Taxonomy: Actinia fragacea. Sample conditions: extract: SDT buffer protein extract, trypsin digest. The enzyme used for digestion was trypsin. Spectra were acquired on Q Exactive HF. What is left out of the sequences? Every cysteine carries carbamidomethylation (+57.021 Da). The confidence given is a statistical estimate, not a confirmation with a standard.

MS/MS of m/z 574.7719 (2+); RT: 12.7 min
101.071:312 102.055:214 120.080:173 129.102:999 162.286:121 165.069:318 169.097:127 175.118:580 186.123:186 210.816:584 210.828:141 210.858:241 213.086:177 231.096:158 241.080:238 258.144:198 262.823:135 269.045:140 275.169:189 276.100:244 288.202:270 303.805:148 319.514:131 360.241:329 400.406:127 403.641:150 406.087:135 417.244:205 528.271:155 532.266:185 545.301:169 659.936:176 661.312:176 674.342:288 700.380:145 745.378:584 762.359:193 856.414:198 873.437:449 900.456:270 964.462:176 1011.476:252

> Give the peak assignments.
101.071 immonium Q, 102.055 immonium E, 175.118 y1, 276.100 b2, 288.202 y2, 417.244 y3, 528.271 y4-NH3, 545.301 y4, 674.342 y5, 745.378 y6, 856.414 y7-NH3, 873.437 y7

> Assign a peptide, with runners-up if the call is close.
M[+15.9949]QQAEQELR (confidence 99%)

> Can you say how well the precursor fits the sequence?
By calculation the m/z is 574.7719, which means an error of +0.1 ppm.

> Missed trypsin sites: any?
The peptide contains none.